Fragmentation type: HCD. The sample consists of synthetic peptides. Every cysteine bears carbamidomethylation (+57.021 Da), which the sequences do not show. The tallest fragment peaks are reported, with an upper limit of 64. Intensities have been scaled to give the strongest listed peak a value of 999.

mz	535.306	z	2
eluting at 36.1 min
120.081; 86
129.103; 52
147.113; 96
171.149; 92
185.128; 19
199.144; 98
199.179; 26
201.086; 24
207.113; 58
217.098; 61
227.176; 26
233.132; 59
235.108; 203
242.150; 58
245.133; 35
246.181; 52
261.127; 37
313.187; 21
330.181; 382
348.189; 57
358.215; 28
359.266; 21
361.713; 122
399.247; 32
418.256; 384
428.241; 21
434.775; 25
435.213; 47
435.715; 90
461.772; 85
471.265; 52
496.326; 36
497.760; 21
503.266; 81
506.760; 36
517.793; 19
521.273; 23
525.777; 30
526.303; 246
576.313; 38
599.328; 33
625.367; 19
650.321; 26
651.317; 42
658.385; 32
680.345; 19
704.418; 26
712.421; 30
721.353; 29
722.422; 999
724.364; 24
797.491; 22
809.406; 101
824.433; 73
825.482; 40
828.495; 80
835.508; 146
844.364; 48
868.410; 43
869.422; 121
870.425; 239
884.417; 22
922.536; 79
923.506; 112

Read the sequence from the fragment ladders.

The precursor ion (m/z 535.306, charge 2+) has a neutral mass of 1068.597 Da.

Starting from water plus a proton (19.018), the y series reads from the C-terminus:
y1 147.113: +128.095 = K
y2 246.181: +99.068 = V
y3 359.266: +113.085 = L/I
y4 496.326: +137.060 = H
y5 625.367: +129.041 = E
y6 722.422: +97.055 = P
y7 835.508: +113.086 = L/I
y8 922.536: +87.028 = S
Mass difference, last y ion to MH+: 147.07 = F

Take a proton (1.007) as the start and read the b series from the N-terminus:
b2 235.108: +234.101 = maybe A + Y, or F + S, or H + P; order not shown
b3 348.189: +113.081 = L/I
b ion 824.433: +476.244 = a gap of unknown composition
b ion 923.506: +99.073 = V
From the end of the b ladder to the whole peptide (MH+, less water): 128.09 = K

Answer: the peptide is FSLPEHLVK, with calculated mass 1068.597 Da. Note that the steps do not separate L from I.

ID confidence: 0.99
Peak identities:
120.081: imm. F
129.103: y1-H2O
147.113: y1
207.113: a2
217.098: b2-H2O
235.108: b2
246.181: y2
313.187: y5++
330.181: b3-H2O
348.189: b3
359.266: y3
361.713: y6++
418.256: y7++
461.772: y8++
496.326: y4
526.303: p-H2O++
576.313: int. PEHLV
625.367: y5
722.422: y6
824.433: b7
835.508: y7
922.536: y8
923.506: b8